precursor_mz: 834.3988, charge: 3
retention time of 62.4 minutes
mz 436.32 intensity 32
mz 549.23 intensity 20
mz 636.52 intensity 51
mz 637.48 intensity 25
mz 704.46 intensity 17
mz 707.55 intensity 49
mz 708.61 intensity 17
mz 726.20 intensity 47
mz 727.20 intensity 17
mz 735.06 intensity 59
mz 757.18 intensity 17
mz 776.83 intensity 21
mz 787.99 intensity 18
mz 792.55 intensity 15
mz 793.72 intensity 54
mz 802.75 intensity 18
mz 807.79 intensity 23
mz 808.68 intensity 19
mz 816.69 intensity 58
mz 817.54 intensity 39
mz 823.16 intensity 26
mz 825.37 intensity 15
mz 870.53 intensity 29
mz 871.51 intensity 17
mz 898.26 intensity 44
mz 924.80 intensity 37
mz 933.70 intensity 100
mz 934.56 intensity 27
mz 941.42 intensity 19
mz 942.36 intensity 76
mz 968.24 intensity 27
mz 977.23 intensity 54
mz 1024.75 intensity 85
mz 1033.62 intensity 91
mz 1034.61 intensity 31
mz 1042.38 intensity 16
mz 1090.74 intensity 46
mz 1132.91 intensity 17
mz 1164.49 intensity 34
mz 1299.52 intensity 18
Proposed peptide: HTQPSSSGAQLC(+71.04)TVYYASLNFR (prob. 0.60)
Peak assignments: y3 at 436.32 | y5 at 636.52 | y6 at 707.55 | y7 at 870.53 | y8 at 1033.62 | y11^2 at 704.46 | b14^2 at 735.06 | b15^2 at 816.69 | b16^2 at 898.26 | b17^2 at 933.70 | b18^2 at 977.23 | b20^2 at 1090.74 | b21^2 at 1164.49 | b18-18^2 at 968.24 | b19-18^2 at 1024.75 | y5 isotope at 637.48 | y6 isotope at 708.61 | y7 isotope at 871.51 | y8 isotope at 1034.61

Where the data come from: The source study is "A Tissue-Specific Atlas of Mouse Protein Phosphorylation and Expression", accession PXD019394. The sample analysed here came from Mus musculus. Recorded for this sample: run type: fraction series; material: brain; extract: whole proteome, in-gel tryptic digest; fraction: 2. Digestion was done with trypsin. Spectra were acquired by CID fragmentation; the instrument was LTQ Orbitrap. The fragment scans are low resolution (about ±0.5 m/z).